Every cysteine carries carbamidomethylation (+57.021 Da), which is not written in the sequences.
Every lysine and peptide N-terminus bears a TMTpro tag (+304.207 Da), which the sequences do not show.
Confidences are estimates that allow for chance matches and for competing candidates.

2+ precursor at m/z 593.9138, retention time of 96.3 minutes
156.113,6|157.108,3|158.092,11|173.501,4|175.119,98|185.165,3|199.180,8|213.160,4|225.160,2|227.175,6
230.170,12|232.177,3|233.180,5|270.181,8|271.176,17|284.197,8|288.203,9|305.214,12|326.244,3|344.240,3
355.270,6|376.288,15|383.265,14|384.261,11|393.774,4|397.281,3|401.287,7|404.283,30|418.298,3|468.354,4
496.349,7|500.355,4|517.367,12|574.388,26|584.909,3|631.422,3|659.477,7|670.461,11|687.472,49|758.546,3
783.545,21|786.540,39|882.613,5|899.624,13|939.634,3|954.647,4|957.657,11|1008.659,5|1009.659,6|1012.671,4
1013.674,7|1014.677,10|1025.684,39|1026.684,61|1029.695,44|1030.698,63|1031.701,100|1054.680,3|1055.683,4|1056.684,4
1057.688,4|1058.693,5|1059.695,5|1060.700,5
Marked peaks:
y1-H2O	157.108
y1-NH3	158.092
y1	175.119
int LV-CO	185.165
int LL-CO	199.180
int LV	213.160
int LL	227.175
int GLV	270.181
y2-NH3	271.176
int LGL	284.197
y2	288.203
tag ion	305.214
int LVL	326.244
a1	376.288
int LGLV	383.265
y3-NH3	384.261
y3	401.287
b1	404.283
y4	500.355
b2	517.367
b3	574.388
parent-H2O++	584.909
a4	659.477
y6	670.461
b4	687.472
a5	758.546
y7	783.545
b5	786.540
b6	899.624
Shortlist:
- VLGLVLLR | 99%
Modifications: only the fixed ones | Molecular formula: C50[13C]7H104N12[15N]2O12 | Explained intensity: 50% | Bonds covered: 7 of 7 | Measured neutral mass: 1185.813 Da

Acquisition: Taxonomy: Rattus norvegicus. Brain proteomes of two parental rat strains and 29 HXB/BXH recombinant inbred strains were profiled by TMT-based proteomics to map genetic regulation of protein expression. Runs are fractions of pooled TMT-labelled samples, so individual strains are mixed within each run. Sample conditions: material: whole brain. Digestion protease: trypsin. Data were collected with HCD fragmentation on Orbitrap Fusion.